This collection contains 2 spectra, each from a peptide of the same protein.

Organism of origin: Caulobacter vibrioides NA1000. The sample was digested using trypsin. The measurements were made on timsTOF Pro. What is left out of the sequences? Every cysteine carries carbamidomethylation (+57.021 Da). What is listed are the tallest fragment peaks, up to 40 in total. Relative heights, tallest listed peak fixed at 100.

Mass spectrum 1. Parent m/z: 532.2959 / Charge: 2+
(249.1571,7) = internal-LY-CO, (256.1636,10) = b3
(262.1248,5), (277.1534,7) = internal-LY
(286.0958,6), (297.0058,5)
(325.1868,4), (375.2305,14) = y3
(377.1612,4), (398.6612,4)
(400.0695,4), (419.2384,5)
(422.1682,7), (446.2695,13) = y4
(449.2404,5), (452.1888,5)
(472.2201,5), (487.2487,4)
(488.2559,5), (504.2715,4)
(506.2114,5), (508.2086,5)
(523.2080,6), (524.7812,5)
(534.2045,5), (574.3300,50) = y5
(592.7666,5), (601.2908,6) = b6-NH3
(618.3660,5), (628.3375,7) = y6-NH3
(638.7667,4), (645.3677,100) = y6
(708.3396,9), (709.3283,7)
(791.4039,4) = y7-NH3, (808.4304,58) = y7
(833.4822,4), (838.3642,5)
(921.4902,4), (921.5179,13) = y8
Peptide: AALYAQALSR
Reliability: 0.99
Runners-up: n/a

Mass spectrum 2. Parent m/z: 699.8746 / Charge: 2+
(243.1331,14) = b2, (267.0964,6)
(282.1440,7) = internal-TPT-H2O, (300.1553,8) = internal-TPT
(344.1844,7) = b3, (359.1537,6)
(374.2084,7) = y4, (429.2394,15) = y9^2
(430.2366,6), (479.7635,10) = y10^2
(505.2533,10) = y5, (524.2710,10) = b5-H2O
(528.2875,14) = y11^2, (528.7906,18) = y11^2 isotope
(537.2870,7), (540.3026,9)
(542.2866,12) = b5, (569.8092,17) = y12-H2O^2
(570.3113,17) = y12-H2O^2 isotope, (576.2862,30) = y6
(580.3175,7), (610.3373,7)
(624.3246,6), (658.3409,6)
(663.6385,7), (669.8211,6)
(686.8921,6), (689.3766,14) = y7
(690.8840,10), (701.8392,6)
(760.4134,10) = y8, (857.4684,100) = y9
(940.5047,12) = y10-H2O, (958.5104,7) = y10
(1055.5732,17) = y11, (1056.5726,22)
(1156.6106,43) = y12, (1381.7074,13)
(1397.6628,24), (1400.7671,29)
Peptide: LETPTPALAMAGAR
Reliability: 0.99
Runners-up: n/a

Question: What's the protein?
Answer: tRNA 5-methylaminomethyl-2-thiouridine biosynthesis bifunctional protein MnmC (mnmC, Q9AA58).

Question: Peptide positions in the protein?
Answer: AALYAQALSR (298-307), LETPTPALAMAGAR (363-376).

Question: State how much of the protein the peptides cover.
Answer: Of the 591 residues in the protein, the peptides cover 24, or 4%.